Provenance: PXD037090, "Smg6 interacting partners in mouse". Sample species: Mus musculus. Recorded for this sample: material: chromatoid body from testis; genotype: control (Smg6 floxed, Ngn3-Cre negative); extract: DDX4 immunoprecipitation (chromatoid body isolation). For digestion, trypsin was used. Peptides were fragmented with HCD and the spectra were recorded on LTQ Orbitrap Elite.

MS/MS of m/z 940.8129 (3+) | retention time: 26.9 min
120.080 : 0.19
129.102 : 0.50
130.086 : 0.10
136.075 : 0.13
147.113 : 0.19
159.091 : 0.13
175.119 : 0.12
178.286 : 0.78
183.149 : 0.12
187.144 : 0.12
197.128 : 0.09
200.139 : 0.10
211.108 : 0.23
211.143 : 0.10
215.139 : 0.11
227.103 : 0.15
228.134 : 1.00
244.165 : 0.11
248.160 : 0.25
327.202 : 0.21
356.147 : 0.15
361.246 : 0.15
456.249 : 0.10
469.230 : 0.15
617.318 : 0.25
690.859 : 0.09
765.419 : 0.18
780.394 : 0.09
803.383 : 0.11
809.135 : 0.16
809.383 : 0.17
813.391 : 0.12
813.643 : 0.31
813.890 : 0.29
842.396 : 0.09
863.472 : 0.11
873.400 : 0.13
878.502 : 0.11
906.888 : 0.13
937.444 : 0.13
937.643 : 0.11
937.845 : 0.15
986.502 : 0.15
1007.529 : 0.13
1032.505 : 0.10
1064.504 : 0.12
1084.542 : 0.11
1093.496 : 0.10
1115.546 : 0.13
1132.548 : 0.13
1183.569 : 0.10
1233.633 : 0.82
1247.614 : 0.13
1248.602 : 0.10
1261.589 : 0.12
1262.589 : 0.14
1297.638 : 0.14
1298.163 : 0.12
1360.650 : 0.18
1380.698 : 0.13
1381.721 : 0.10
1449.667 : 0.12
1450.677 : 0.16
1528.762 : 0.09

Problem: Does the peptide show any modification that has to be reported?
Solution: No reportable modification.

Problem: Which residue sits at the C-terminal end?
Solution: Lysine, written K.

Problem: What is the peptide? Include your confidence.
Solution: VQVEYKGEMKTFFPEEISSMVLTK
Confidence: firm
Could also be: nothing close

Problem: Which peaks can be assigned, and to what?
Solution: 120.08: imm. F, 129.10: y1-H2O, 130.09: y1-NH3, 136.08: imm. Y, 147.11: y1, 187.14: internal LT-CO, 197.13: internal LT-H2O, 200.14: a2, 211.11: b2-NH3, 215.14: internal LT, 227.10: internal PE, 228.13: b2, 248.16: y2, 327.20: b3, 356.15: internal PEE, 361.25: y3, 456.25: b4, 469.23: internal PEEI, 617.32: y11^2, 690.86: y12^2, 765.42: y7, 878.50: y8, 1007.53: y9, 1064.50: b9, 1115.55: b19^2, 1233.63: y11, 1247.61: y21^2, 1380.70: y12

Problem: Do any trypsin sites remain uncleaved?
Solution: Yes: after K6 and K10 (2 in all).

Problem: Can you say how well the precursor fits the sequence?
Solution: Theoretical m/z = 940.8115, thus error = +1.5 ppm.

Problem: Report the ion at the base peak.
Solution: m/z 228.134 is identified as b2, representing the first 2 residues (VQ), charge 1+.